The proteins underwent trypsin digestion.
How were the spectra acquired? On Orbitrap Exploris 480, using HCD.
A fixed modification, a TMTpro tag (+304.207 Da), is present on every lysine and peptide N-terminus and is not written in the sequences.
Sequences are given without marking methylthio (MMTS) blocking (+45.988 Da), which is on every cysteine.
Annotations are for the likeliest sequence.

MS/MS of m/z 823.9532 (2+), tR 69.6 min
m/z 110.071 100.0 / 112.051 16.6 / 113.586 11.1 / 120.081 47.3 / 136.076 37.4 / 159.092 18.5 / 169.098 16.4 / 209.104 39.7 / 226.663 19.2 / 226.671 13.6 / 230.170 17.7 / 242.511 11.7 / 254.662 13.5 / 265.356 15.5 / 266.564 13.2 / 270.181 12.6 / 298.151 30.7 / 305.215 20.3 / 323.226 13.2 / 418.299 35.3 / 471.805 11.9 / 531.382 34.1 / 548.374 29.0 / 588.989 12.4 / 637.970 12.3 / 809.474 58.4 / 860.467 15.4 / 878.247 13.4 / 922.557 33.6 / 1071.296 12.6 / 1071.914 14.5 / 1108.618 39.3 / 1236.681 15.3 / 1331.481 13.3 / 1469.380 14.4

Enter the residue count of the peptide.
Length: 12 residues.

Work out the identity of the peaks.
110.071: imm(H)
136.076: imm(Y)
209.104: internal HA
298.151: y3
305.215: cleaved tag
418.299: b1
531.382: b2
809.474: b4
922.557: b5
1108.618: b7
1236.681: b8

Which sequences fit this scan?
- LLYDLADQLHAA (99%)

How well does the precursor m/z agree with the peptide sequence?
The calculated m/z equals 823.9573; accordingly, the error equals -5.0 ppm.

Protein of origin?
Electron transfer flavoprotein subunit alpha, mitochondrial (ETFA, P13804), residues 233 to 244.

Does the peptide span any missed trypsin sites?
Zero.

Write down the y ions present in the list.
y3.